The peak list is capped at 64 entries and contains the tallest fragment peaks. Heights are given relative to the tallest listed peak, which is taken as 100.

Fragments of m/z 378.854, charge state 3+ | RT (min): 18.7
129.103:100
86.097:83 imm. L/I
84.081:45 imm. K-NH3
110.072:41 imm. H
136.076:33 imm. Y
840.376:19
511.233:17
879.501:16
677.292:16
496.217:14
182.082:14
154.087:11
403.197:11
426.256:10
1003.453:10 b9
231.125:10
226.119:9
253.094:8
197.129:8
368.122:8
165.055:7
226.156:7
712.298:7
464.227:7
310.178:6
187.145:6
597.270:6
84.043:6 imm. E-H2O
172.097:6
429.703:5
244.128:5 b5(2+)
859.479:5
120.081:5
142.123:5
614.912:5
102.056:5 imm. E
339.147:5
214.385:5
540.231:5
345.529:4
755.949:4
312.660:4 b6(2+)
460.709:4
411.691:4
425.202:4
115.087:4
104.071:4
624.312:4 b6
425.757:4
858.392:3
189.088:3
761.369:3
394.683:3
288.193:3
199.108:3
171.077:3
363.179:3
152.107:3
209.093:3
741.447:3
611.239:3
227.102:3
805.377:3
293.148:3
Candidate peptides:
  KESAAHDYTL (60%)
Neutral mass: 1133.540 Da

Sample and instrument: Sampled organism(s): Homo sapiens. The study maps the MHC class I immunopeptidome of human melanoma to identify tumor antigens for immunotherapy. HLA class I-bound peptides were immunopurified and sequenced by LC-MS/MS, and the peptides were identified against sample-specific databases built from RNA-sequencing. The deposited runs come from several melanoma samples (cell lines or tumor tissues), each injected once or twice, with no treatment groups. Experimental condition: extract: MHC class I immunoprecipitated peptides. These peptides were analyzed without prior protease digestion. Which instrument? orbitrap.